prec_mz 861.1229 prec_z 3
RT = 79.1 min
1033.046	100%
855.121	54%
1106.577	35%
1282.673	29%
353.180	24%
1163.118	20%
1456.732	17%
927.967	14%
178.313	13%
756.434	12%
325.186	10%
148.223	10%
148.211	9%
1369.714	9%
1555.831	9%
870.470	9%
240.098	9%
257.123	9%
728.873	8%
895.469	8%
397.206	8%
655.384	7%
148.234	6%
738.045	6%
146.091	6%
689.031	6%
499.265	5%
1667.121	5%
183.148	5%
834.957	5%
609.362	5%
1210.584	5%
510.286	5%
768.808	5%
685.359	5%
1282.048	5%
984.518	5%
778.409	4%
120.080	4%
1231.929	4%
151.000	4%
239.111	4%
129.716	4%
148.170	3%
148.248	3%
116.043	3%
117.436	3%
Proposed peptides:
  QQIFPIDAIVSSPDSNLTPTGPRK | 99%
Theoretical neutral mass: 2580.3548 Da
Precursor mass error: -3.1 ppm
Measured neutral mass: 2580.347 Da
Ions assigned: 1033.046: y20^2+; 855.121: parent-H2O^3+; 1106.577: y21^2+; 1282.673: y12; 353.180: b3-NH3; 1163.118: y22^2+; 1456.732: y14; 927.967: y18^2+; 756.434: y7; 1369.714: y13; 1555.831: y15; 870.470: y17^2+; 240.098: b2-NH3; 257.123: b2; 728.873: y14^2+; 895.469: b8-H2O; 397.206: internal-PIDA; 655.384: y6; 499.265: b4-H2O; 834.957: y16^2+; 609.362: internal-PIDAIV; 685.359: y13^2+; 984.518: y19^2+; 778.409: y15^2+; 120.080: imm. F; 239.111: b2-H2O

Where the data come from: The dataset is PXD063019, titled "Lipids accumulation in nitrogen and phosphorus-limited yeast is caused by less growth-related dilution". The study covers Yarrowia lipolytica and Rhodotorula toruloides. Conditions of this sample: strain: IFO0880; material: cells; method: label-free data-dependent acquisition, Orbitrap Fusion Lumos. For digestion, trypsin was used. Fragmentation technique: HCD.